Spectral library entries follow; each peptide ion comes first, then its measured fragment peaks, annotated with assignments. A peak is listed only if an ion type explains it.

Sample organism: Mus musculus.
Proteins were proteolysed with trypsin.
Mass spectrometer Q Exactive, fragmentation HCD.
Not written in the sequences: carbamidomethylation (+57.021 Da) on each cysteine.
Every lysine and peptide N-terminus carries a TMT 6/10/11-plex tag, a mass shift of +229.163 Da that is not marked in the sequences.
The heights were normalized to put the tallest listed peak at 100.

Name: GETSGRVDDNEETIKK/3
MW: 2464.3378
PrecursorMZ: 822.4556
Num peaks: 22
230.170 100 intact tag
376.276 42 y1
388.239 6 a2
409.223 13 b6²⁺
416.235 5 b2
474.337 13 y4²⁺
516.271 25 b8²⁺
538.859 6 y5²⁺
573.784 60 b9²⁺
630.802 5 b10²⁺
660.401 24 y7²⁺
661.341 4 b5
733.532 14 y2
816.456 6 p-H2O³⁺
816.782 32 p-NH3³⁺
846.621 5 y3
947.671 5 y4
1031.531 18 b8
1146.556 23 b9
1319.797 13 y7
1320.795 15 y7 iso1
1434.814 6 y8
Confidence: secure, 99%

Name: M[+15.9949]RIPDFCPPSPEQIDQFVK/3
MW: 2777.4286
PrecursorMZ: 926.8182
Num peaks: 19
101.072 4 imm(Q)
120.081 49 imm(F)
230.171 95 intact tag
282.146 13 int(PPS)
355.162 20 int(PEQ)
357.177 4 int(QID)
376.276 100 y1
429.740 14 b5²⁺
469.308 5 b2-CH4SO
475.345 38 y2
508.241 8 int(PPSPE)
622.413 34 y3
631.811 4 b8²⁺
733.446 13 y4-NH3
750.472 30 y4
794.473 20 b5-CH4SO
807.441 12 y12²⁺
865.502 25 y5
978.583 10 y6
Confidence: secure, 99%

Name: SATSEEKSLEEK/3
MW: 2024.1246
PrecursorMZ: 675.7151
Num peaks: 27
230.170 100 intact tag
289.207 8 a1
317.202 15 b1
376.276 37 y1
388.240 10 b2
487.308 5 y2-H2O
489.288 7 b3
505.318 15 y2
576.320 3 b4
596.333 3 b7²⁺
596.373 9 y6²⁺
596.835 4 b7²⁺ iso1
616.352 3 y3-H2O
634.360 8 y3
639.851 8 b8²⁺
660.893 4 y7²⁺
661.389 5 y7²⁺ iso1
669.714 6 p-H2O³⁺
705.361 7 b5
747.448 7 y4
760.915 9 b10²⁺
768.928 3 y9²⁺
825.431 6 b11²⁺
825.939 6 b11²⁺ iso1
834.399 7 b6
834.485 5 y5
854.970 4 y11²⁺
Confidence: secure, 99%